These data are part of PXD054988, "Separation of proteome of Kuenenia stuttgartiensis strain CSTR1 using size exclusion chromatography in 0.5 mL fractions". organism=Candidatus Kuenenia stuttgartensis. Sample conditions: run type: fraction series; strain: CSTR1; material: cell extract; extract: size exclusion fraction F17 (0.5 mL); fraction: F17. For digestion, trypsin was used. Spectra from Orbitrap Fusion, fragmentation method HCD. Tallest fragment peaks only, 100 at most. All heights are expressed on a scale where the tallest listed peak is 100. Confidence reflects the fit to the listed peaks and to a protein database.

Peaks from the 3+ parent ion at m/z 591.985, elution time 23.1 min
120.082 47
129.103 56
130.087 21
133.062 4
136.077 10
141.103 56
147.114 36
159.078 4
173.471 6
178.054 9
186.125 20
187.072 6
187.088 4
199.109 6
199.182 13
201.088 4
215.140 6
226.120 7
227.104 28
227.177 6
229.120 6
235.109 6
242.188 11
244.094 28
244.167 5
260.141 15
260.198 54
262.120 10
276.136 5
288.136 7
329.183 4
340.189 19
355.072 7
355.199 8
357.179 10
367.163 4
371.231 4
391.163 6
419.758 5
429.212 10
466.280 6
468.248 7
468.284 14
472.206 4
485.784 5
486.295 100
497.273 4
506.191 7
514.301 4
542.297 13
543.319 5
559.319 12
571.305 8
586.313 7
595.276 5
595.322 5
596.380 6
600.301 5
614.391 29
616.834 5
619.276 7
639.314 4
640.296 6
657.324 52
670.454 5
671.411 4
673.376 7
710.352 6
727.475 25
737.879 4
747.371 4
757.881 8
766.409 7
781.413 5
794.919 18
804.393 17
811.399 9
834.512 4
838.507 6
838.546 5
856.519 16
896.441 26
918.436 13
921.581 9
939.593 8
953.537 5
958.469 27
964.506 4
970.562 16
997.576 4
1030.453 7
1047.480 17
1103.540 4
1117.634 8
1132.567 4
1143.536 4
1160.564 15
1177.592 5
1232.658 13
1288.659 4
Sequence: [Carbamidomethyl]-KGGEIDFNELKPEIK 60%; else K[Carbamidomethyl]GGEIDFNELKPEIK 15%
Too few site-determining ions to place the modification firmly.
Precursor neutral mass: 1772.933 Da
Peak annotations for the first candidate: 120.082: Imm-F, 129.103: y1-18, 130.087: y1-17, 147.114: y1, 159.078: internal-GE-28, 186.125: b1, 187.072: internal-GE, 199.109: internal-PE-28, 226.120: b2-17, 227.104: internal-PE, 229.120: internal-ID, 242.188: y2-18, 244.094: internal-NE, 260.198: y2, 262.120: internal-FN, 340.189: internal-PEI, 355.199: internal-KPE, 357.179: internal-NEL, 371.231: y3-18, 391.163: internal-FNE, 419.758: y7-18^2+, 429.212: b4, 468.284: y4-18, 485.784: y8^2+, 486.295: y4, 506.191: internal-DFNE, 514.301: a5, 542.297: b5, 559.319: y9^2+, 586.313: p-17^3+, 596.380: y5-18, 614.391: y5, 616.834: y10^2+, 639.314: b6-18, 640.296: b6-17, 657.324: b6, 673.376: y11^2+, 727.475: y6, 757.881: b13^2+, 766.409: y13^2+, 794.919: y14^2+, 804.393: b7, 838.507: y7-18, 856.519: y7, 918.436: b8, 953.537: y8-17, 970.562: y8, 1030.453: b9-17, 1047.480: b9, 1117.634: y9, 1132.567: a10, 1143.536: b10-17, 1160.564: b10, 1232.658: y10, 1288.659: b11